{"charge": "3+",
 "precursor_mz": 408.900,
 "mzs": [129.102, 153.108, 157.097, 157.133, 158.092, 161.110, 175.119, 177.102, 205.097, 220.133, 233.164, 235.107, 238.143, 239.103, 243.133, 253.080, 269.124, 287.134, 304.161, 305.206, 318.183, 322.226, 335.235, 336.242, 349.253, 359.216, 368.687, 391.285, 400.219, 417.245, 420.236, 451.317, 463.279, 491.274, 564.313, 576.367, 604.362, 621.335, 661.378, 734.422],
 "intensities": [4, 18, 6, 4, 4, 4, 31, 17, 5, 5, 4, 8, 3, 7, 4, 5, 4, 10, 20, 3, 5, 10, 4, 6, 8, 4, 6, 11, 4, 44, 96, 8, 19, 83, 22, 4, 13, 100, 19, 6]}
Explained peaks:
- y1, 175.12
- y2, 304.16
- y3, 417.25
- y4, 564.31
- y5, 621.34
- y6, 734.42
- b1, 420.24
- b2, 491.27
- b3, 604.36
- b4, 661.38
- y1-NH3, 158.09
- y2-NH3, 287.13
- y3-NH3, 400.22
- a2, 463.28
- a3, 576.37
- internal GF-CO, 177.10
- internal GF, 205.10
- internal IE, 243.13
- internal LGF, 318.18
Candidate: (itraq8)-DALGFIER
Est. probability: 99%
PTMs: an iTRAQ 8-plex tag on the N-terminus; Share of listed intensity explained: 79%; Bond coverage: 7 of 7; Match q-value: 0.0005; Protein match: Long-chain acyl-CoA synthetase 3 (U5TRJ3); Residues: 395-402; Taxon: Phaeodactylum tricornutum; Neutral mass: 1223.678 Da; Order taken from the database: none

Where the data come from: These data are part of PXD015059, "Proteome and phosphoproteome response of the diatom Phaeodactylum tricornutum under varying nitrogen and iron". The sample was prepared from Phaeodactylum tricornutum. Sample conditions: material: cells. Proteins were digested with trypsin. The mass spectrometer used for acquisition was LTQ Orbitrap Velos.